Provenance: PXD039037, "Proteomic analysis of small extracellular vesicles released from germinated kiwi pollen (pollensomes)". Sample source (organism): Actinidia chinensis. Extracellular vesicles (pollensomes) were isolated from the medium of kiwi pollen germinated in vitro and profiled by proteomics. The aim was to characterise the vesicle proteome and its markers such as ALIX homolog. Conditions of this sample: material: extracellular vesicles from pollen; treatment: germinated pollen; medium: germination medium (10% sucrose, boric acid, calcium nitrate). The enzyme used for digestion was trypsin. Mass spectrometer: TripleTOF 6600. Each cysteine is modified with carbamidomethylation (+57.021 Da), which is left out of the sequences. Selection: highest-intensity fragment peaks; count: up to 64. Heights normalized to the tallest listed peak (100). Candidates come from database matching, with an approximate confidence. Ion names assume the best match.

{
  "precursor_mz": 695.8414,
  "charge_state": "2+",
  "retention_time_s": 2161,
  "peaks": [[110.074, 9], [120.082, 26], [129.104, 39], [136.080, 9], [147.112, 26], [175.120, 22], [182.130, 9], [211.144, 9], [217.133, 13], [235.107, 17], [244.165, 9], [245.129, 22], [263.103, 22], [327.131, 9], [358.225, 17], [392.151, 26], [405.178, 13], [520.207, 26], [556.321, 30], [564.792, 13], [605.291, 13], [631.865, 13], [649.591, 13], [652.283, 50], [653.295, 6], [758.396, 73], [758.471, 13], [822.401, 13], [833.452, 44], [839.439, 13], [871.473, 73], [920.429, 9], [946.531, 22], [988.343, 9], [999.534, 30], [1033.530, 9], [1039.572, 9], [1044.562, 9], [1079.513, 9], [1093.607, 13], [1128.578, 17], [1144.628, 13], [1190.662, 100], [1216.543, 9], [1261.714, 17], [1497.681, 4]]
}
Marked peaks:
mz,ion
120.082,F immonium
175.120,y1+
235.107,a2+
263.103,b2+
392.151,b3+
405.178,internal FEQ
520.207,b4+
564.792,y9++
758.396,y6+
871.473,y7+
999.534,y8+
1079.513,b9+
1128.578,y9+
1216.543,b10+
Suggested sequence: DFEQIGEFLHR - 0.99
Modifications: none
Chemical formula: C63H91N17O19
Theoretical neutral mass: 1389.6677 Da
Mass error: +0.4 ppm
Backbone bonds with an ion: 6 of 10
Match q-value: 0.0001
Measured neutral mass: 1389.668 Da